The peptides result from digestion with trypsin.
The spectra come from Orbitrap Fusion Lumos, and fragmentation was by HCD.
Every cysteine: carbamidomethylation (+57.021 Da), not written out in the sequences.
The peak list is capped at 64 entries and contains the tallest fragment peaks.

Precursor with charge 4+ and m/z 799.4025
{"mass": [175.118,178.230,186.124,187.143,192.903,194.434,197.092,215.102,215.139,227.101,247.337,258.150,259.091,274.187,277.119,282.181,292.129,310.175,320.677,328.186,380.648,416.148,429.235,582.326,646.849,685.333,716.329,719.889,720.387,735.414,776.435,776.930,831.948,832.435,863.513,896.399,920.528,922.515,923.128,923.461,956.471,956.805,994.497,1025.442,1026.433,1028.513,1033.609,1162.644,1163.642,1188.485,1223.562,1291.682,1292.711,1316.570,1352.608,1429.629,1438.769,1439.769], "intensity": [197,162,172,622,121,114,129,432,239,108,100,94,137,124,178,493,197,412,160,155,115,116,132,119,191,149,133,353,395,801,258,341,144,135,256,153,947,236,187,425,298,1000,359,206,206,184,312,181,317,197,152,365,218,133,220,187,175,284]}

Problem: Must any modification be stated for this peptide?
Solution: Yes, the peptide carries acetylation on the N-terminus.

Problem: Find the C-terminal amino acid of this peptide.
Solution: The residue is arginine (R).

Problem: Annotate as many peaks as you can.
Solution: 175.118 (y1 +R); 274.187 (y2 +V); 735.414 (y7); 863.513 (y8 +K); 920.528 (y9 +G); 1033.609 (y10 +L); 1162.644 (y11 +E); 1291.682 (y12 +E); 1438.769 (y13 +F); 719.889 (y13^2); 776.435 (y14^2 +L); 956.471 (y24^3); 215.102 (b2 +(ac)-AT); 328.186 (b3 +I); 429.235 (b4 +T); 1223.562 (b10); 1352.608 (b11 +E); 831.948 (y15-17^2); 197.092 (b2-18); 310.175 (b3-18); 186.124 (GK internal); 187.143 (TI-28 internal); 215.139 (TI internal); 259.091 (EE internal); 277.119 (FE internal); 292.129 (YQ internal); 720.387 (y13^2 iso1); 776.930 (y14^2 iso1); 1439.769 (y13 iso1)

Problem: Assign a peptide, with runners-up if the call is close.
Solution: (ac)-ATITCTRFTEEYQLFEELGKGAFSVVR
ID confidence: confident

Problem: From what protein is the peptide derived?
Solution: Calcium/calmodulin-dependent protein kinase type II subunit alpha (Camk2a, P11798), residues 2 to 28.

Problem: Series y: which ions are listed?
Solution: y1, y2, y7, y8, y9, y10, y11, y12, y13, y14 and y24.

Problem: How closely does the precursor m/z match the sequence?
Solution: The computed m/z is 799.4011; the error is therefore +1.7 ppm.